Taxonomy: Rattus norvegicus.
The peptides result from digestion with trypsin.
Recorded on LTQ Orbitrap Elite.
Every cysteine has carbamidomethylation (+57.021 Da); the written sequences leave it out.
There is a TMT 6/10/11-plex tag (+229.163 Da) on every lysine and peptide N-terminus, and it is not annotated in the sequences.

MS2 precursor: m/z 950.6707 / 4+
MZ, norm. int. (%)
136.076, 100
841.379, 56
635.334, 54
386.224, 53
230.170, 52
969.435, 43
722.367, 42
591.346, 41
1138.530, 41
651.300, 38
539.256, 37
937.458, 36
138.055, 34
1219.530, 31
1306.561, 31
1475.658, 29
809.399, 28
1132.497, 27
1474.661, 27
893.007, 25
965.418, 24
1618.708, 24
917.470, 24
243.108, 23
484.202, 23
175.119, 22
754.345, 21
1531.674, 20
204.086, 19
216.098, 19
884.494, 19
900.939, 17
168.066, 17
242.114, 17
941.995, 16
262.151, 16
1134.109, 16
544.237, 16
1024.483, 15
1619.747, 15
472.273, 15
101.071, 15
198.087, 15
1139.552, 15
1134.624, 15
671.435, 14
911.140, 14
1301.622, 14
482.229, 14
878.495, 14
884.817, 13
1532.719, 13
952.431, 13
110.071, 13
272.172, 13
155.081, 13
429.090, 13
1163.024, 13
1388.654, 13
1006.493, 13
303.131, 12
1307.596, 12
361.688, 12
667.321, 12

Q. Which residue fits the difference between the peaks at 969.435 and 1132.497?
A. The distance between the peaks is 163.062, which fits the residue mass of tyrosine (Y), 163.063.

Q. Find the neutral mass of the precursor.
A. 3798.654 Da, calculated as (m/z − 1.00728) × 4.

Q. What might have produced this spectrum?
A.
- QGGYSSQSNYSSPGSSQSYSGPASSYQSSQGGYSR - almost certain

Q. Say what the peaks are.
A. 101.07: Q immonium, 136.08: Y immonium, 155.08: internal PG, 175.12: y1, 198.09: internal SQ-H2O, 216.10: internal SQ, 230.17: whole tag, 242.11: internal SPG, 243.11: internal QGG, 262.15: y2, 303.13: internal SSQ, 472.27: b3, 482.23: y4, 539.26: y5, 544.24: internal PGSSQS, 635.33: b4, 667.32: y6, 722.37: b5, 754.35: y7, 809.40: b6, 841.38: y8, 937.46: b7, 969.44: y9, 1024.48: b8, 1132.50: y10, 1138.53: b9, 1219.53: y11, 1306.56: y12, 1474.66: y14, 1475.66: b12, 1531.67: y15, 1618.71: y16

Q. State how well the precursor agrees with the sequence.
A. Against the calculated m/z of 950.6690, the error is +1.8 ppm.

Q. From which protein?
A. Interleukin enhancer-binding factor 3 (Ilf3, Q9JIL3), residues 852 to 886.

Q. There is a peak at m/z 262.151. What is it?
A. That peak, m/z 262.151, is y2: the last 2 residues (SR), charge 1+.

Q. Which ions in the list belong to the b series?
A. b3, b4, b5, b6, b7, b8, b9 and b12.